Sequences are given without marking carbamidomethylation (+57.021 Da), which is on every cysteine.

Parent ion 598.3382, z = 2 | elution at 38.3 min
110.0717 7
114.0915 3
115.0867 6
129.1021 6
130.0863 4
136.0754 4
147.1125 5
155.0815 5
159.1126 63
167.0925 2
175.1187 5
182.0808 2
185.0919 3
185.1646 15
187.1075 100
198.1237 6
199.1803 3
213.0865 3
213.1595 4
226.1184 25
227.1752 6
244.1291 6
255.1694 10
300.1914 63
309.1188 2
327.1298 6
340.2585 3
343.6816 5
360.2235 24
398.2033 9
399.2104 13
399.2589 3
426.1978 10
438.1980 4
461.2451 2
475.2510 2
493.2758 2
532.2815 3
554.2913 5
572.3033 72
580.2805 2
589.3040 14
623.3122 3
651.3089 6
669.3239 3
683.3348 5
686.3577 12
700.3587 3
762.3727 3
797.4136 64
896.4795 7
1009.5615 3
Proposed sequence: SVLVPQPDGGVK
Probability correct: 0.99
Molecular formula: C53H90N14O17
Theoretical neutral mass: 1194.6608 Da
Backbone bonds with an ion: 8 of 11
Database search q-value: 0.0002
From protein: DUF4330 domain-containing protein (Synpcc7942_1932, Q31LV7)
Neutral mass: 1194.662 Da
Order not fixed by the main ion series: S1-V2, G9-V11
Annotated peaks: 129.1021 is y1-H2O+; 130.0863 is y1-NH3+; 147.1125 is y1+; 159.1126 is a2+; 185.0919 is internal PD-CO; 185.1646 is internal VL-CO; 187.1075 is b2+; 198.1237 is internal PQ-CO; 213.0865 is internal PD; 213.1595 is internal VL; 226.1184 is internal PQ; 300.1914 is b3+; 327.1298 is internal PDGG; 360.2235 is y4+; 399.2104 is y8++; 399.2589 is b4+; 426.1978 is internal PDGGV; 438.1980 is internal PQPD; 475.2510 is y5+; 554.2913 is y6-H2O+; 572.3033 is y6+; 683.3348 is y7-NH3+; 700.3587 is y7+; 797.4136 is y8+; 896.4795 is y9+; 1009.5615 is y10+

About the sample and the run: Origin (species): Synechococcus elongatus PCC 7942 = FACHB-805. Sample conditions: strain: PCC 7942; material: isolated thylakoid membranes; genotype: wild type; medium: BG11; treatment: growth light (40 µmol photons m-2 s-1); time: 14 days. The proteins were cleaved with trypsin. The spectra were recorded on Q Exactive.